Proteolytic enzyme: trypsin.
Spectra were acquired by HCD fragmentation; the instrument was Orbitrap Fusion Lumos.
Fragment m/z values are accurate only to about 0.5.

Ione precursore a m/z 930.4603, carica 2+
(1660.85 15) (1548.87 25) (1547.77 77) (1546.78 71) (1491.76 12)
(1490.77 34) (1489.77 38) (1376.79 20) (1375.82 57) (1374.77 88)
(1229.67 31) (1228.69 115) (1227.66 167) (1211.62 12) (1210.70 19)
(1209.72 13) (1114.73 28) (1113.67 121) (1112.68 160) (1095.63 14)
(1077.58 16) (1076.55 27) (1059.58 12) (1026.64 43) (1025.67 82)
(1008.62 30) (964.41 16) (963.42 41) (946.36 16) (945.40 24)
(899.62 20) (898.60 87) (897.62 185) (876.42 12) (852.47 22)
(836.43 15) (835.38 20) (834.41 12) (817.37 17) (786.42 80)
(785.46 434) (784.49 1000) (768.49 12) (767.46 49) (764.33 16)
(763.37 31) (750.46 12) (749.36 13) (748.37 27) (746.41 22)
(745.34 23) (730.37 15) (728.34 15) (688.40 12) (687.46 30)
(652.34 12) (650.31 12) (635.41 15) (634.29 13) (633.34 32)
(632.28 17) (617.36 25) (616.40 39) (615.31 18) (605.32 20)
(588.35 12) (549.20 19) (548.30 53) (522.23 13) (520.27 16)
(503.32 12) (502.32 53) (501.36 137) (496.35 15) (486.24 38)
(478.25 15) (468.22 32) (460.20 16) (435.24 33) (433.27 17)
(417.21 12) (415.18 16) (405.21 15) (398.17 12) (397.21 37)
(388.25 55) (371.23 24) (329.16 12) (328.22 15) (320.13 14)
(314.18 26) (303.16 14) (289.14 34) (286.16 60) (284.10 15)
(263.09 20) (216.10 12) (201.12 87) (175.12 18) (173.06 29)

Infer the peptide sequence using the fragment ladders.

With m/z 930.4603 and charge 2+, the precursor has a neutral mass of 1858.906 Da.

Start at 19.018 (water plus a proton) and follow the y series from the C-terminus:
y2 289.14: +270.12 = a mass that would fit N + R
y3 388.25: +99.11 = V
y4 501.36: +113.11 = L/I
y5 616.40: +115.04 = D
y6 687.46: +71.06 = A
y7 784.49: +97.03 = P
y8 897.62: +113.13 = L/I
y9 1025.67: +128.05 = K/Q
y10 1112.68: +87.01 = S
y11 1227.66: +114.98 = D
y12 1374.77: +147.11 = F
y13 1489.77: +115.00 = D
y14 1546.78: +57.01 = G
The last y ion falls 313.13 short of MH+, which corresponds to unidentified residues

b series (read from the N-terminus; start 1.007, a proton):
b2 201.12: +200.11 = a mass that would fit A + E, or C + P, or L/I + S, or T + V
b3 314.18: +113.06 = L/I
b5 486.24: +172.06 = a mass that would fit A + T, or D + G
b6 633.34: +147.10 = F
b7 748.37: +115.03 = D
b8 835.38: +87.01 = S
b9 963.42: +128.04 = K/Q
b10 1076.55: +113.13 = L/I

Combined: <gap 200.11>LGDFDS(K/Q)LPADLV<gap 270.12>. These steps give only the mass of each gap. Leu and Ile weigh the same, so both are written L.

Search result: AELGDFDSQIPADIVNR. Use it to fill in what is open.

200.11 Da is AE, whose residues add up to 200.080.
270.12 Da is NR, whose residues add up to 270.144.
Peptide mass: 1858.906 Da (calculated).

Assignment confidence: near certain, 99%
Interpreted peaks: 289.14 is y2 | 388.25 is y3 | 501.36 is y4 | 616.40 is y5 | 687.46 is y6 | 784.49 is y7 | 897.62 is y8 | 1025.67 is y9 | 1112.68 is y10 | 1227.66 is y11 | 1374.77 is y12 | 1489.77 is y13 | 745.34 is y13^2 | 1546.78 is y14 | 201.12 is b2 | 314.18 is b3 | 486.24 is b5 | 633.34 is b6 | 748.37 is b7 | 835.38 is b8 | 963.42 is b9 | 1076.55 is b10 | 767.46 is y7-NH3 | 1008.62 is y9-NH3 | 468.22 is b5-H2O | 945.40 is b9-H2O | 173.06 is a2 | 286.16 is a3 | 605.32 is a6 | 502.32 is y4 M+1 | 634.29 is b6 M+1 | 688.40 is y6 M+1 | 749.36 is b7 M+1 | 768.49 is y7-NH3 M+1 | 785.46 is y7 M+1 | 898.60 is y8 M+1 | 964.41 is b9 M+1 | 1026.64 is y9 M+1 | 1077.58 is b10 M+1 | 1113.67 is y10 M+1 | 1228.69 is y11 M+1 | 1375.82 is y12 M+1 | 1490.77 is y13 M+1 | 1547.77 is y14 M+1